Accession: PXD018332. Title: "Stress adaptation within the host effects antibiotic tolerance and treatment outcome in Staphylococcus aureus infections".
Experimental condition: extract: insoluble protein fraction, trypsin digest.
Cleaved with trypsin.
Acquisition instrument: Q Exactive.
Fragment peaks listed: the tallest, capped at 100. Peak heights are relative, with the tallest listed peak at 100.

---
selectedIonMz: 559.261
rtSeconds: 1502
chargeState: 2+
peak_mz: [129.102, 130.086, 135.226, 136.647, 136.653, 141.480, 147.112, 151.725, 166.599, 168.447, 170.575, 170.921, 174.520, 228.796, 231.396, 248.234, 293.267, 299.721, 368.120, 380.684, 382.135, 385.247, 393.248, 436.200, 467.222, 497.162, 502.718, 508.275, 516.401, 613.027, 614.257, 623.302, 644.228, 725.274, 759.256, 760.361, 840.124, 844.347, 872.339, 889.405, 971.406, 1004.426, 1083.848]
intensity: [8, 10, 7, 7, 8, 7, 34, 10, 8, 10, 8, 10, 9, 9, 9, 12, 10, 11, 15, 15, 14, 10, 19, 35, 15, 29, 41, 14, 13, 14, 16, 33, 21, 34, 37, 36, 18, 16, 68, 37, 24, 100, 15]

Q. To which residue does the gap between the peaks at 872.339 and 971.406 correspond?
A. gap=99.067; residue=valine (V); residue mass=99.068

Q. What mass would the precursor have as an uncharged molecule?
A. The expression (m/z − 1.00728) × 2 evaluates to 1116.507 Da.

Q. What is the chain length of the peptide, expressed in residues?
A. 9 residues long.

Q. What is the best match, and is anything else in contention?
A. IDEHDDFVK
Estimated confidence: firm, 99%

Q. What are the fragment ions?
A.
* 129.102 = y1-18
* 130.086 = y1-17
* 147.112 = y1
* 368.120 = HDD internal
* 380.684 = y6(2+)
* 382.135 = DEH internal
* 393.248 = y3
* 436.200 = y7-18(2+)
* 497.162 = DEHD internal
* 502.718 = y8(2+)
* 508.275 = y4
* 623.302 = y5
* 725.274 = b6
* 760.361 = y6
* 844.347 = a7
* 872.339 = b7
* 889.405 = y7
* 971.406 = b8
* 1004.426 = y8

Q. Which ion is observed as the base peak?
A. The peak at m/z 1004.426 is y8: the last 8 residues (DEHDDFVK), charge 1+.